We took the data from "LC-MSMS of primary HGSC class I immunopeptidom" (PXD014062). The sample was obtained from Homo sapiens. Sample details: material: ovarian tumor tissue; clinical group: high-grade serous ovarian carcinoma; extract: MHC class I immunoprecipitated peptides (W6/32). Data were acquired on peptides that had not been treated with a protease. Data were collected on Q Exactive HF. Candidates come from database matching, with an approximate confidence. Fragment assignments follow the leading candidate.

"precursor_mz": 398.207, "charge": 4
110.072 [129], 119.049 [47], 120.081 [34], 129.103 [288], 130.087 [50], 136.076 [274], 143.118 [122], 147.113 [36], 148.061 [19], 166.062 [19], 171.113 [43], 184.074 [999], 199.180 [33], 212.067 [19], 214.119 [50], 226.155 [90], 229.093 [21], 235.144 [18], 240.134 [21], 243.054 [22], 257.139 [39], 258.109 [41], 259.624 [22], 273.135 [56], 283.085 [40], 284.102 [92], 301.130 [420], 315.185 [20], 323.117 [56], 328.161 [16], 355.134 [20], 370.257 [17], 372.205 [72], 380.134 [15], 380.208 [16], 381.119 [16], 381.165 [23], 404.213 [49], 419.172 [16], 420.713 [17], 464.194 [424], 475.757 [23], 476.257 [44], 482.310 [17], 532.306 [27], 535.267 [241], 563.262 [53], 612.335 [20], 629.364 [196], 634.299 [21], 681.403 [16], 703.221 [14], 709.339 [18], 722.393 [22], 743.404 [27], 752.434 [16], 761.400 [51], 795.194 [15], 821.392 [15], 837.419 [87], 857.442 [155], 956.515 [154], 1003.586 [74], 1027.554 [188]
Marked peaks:
464.194  b3
301.130  b2
136.076  imm(Y)
535.267  a4
629.364  y5
1027.554  y9
857.442  y7
956.515  y8
110.072  imm(H)
143.118  int VA-CO
226.155  int PK
372.205  y6++
273.135  a2
563.262  b4
214.119  int VN
404.213  y3
476.257  y12+++
171.113  int VA
258.109  y2-H2O
532.306  y4
743.404  y6
634.299  b5
229.093  int NN
612.335  y5-NH3
315.185  y5++
148.061  y1
420.713  y7-NH3++
482.310  int PKKQ
328.161  int VNN
Proposed sequence: YHYVAVNNPKKQE - high, 99%
Modifications: none
Molecular formula: C72H108N20O21
Share of listed intensity explained: 57%
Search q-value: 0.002
Protein: Dolichyl-diphosphooligosaccharide--protein glycosyltransferase subunit 4 (OST4, P0C6T2)
Position in protein: 25-37
Species: Homo sapiens
Observed mass: 1588.799 Da